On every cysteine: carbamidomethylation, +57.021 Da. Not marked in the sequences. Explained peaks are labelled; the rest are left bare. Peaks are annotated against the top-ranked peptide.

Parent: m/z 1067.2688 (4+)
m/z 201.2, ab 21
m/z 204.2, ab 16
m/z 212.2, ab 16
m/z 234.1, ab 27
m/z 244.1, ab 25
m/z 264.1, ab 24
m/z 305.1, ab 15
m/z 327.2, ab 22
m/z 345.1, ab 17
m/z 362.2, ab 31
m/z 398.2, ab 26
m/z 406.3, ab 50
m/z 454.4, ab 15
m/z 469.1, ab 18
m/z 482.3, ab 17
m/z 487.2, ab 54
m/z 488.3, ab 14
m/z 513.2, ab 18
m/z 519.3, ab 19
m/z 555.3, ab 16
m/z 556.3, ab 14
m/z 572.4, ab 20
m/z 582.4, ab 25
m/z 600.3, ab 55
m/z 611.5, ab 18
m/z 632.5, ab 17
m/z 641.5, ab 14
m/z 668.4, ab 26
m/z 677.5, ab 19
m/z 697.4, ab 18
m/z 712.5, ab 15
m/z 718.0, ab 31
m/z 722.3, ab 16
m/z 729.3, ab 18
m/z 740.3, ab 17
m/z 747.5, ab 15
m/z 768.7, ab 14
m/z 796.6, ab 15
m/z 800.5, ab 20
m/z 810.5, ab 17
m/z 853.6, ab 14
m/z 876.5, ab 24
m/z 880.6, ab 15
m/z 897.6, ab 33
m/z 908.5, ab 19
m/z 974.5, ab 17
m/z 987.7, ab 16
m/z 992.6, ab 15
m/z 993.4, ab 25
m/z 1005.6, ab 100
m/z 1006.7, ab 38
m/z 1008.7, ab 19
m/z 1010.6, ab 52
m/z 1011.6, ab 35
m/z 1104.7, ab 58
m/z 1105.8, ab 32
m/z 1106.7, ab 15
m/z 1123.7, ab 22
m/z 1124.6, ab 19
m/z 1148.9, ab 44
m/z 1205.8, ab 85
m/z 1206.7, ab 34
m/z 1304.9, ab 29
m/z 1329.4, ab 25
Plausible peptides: unassigned

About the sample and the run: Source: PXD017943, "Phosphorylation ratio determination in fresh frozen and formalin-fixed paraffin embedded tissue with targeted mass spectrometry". The biological material was derived from Homo sapiens. Sample conditions: material: fresh frozen brain tissue; clinical group: glioblastoma multiforme. The measurements were made on Orbitrap Fusion Lumos. Fragments were measured at unit resolution, so match them within 0.5 m/z.